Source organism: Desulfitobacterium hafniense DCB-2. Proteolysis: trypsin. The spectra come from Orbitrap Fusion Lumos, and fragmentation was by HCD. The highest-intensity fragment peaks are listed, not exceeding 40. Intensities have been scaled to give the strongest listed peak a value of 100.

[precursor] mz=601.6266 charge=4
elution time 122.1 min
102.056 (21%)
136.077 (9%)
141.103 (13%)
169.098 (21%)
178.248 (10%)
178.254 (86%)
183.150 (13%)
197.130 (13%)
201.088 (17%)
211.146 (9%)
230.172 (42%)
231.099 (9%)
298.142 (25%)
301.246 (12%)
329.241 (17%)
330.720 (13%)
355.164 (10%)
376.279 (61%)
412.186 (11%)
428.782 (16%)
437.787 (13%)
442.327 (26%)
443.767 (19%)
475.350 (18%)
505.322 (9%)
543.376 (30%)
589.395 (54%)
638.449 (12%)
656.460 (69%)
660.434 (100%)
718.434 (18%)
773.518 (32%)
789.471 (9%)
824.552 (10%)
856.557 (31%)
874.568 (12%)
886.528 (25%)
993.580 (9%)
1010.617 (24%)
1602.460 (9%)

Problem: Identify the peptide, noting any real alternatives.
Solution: (+229.16)-VLTLPAEGLLAPLPAENVK(+229.16) - confident, 99%

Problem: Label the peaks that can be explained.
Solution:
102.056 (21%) Imm-E
136.077 (9%) none
141.103 (13%) int PA-CO
169.098 (21%) int PA
178.248 (10%) none
178.254 (86%) none
183.150 (13%) int LP-CO
197.130 (13%) none
201.088 (17%) int AE
211.146 (9%) int LP
230.172 (42%) cleaved tag
231.099 (9%) none
298.142 (25%) int PAE
301.246 (12%) a_1
329.241 (17%) b_1
330.720 (13%) none
355.164 (10%) int PAEG
376.279 (61%) y_1
412.186 (11%) int PAEN
428.782 (16%) none
437.787 (13%) none
442.327 (26%) b_2
443.767 (19%) y_6++
475.350 (18%) y_2
505.322 (9%) none
543.376 (30%) b_3
589.395 (54%) y_3
638.449 (12%) b_4-H2O
656.460 (69%) b_4
660.434 (100%) none
718.434 (18%) y_4
773.518 (32%) none
789.471 (9%) y_5
824.552 (10%) b_6
856.557 (31%) none
874.568 (12%) none
886.528 (25%) y_6
993.580 (9%) none
1010.617 (24%) b_8
1602.460 (9%) none

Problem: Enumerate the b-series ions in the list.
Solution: b1, b2, b3, b4, b6 and b8.

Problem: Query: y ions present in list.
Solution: y1, y2, y3, y4, y5 and y6.